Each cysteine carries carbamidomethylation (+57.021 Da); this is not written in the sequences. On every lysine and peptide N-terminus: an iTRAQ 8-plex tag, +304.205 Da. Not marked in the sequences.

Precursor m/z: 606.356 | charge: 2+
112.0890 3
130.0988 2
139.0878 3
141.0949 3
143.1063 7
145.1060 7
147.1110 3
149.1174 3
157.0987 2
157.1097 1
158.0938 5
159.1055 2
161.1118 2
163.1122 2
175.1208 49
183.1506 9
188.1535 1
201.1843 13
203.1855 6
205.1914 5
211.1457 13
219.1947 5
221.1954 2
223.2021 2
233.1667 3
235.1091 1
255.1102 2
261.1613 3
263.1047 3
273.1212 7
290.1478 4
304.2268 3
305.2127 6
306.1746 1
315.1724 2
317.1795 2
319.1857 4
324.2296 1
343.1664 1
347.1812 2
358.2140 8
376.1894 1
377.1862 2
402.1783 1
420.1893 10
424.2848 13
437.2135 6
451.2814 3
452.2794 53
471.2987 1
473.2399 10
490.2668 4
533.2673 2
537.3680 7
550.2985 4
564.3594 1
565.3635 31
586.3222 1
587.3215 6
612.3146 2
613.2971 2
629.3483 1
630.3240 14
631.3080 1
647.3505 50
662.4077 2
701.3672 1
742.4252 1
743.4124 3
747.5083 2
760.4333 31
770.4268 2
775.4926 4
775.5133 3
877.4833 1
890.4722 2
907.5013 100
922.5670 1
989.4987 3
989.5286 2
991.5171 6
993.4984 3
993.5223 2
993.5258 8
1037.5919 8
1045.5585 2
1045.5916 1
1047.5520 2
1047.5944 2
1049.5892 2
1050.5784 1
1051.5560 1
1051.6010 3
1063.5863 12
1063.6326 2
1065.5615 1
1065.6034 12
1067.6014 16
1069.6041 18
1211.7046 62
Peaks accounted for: y1 at 175.1208, y2 at 290.1478, y3 at 437.2135, y4 at 550.2985, y5 at 647.3505, y6 at 760.4333, b1 at 452.2794, b2 at 565.3635, b3 at 662.4077, b4 at 775.4926, b5 at 922.5670, b6 at 1037.5919, y1-H2O at 157.1097, y1-NH3 at 158.0938, y2-NH3 at 273.1212, y3-NH3 at 420.1893, y4-NH3 at 533.2673, y5-H2O at 629.3483, y5-NH3 at 630.3240, y5-H2O++ at 315.1724, y6-H2O at 742.4252, y6-NH3 at 743.4124, a1 at 424.2848, a2 at 537.3680, a4 at 747.5083, prec at 1211.7046, internal LP-CO at 183.1506, internal LP at 211.1457, internal LF at 261.1613, internal LPL at 324.2296, internal PLF at 358.2140, internal LPLF at 471.2987, internal PLFD at 473.2399, cleaved tag at 305.2127
Ranking:
  FLPLFDR (99%)
PTMs: only the fixed ones
Formula: C52[13C]7H90N13[15N]O13
Explained intensity: 56%
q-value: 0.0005
Source protein: 10 kDa heat shock protein, mitochondrial (A0ABI7YC17)
Location: 140-146
Observed mass: 1210.697 Da

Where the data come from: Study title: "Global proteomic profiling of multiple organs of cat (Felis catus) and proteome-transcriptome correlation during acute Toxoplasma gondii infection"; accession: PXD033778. Sample from Felis catus. Digestion was done with trypsin. Mass spectrometer: TripleTOF 5600.